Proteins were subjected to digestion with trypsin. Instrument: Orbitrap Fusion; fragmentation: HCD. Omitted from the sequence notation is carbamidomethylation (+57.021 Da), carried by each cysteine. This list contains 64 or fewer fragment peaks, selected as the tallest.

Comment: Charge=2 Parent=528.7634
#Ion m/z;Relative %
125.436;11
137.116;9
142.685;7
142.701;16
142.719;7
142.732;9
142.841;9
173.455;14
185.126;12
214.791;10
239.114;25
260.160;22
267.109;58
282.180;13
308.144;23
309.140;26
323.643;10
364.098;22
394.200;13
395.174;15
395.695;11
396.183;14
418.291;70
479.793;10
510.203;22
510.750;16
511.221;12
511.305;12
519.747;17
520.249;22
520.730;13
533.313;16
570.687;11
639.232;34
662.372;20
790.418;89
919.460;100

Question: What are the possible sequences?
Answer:
1. HEQEDK[Label:13C(6)15N(2)]PR[Label:13C(6)15N(4)], confident

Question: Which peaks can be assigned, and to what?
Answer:
mz,ion
185.13,y1
282.18,y2
418.29,y3
533.31,y4
790.42,y6
919.46,y7
267.11,b2
395.17,b3
639.23,b5
239.11,a2
519.75,parent-H2O++
520.25,parent-NH3++

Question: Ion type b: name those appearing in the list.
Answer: b2, b3 and b5.

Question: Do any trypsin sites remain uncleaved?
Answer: Zero missed sites.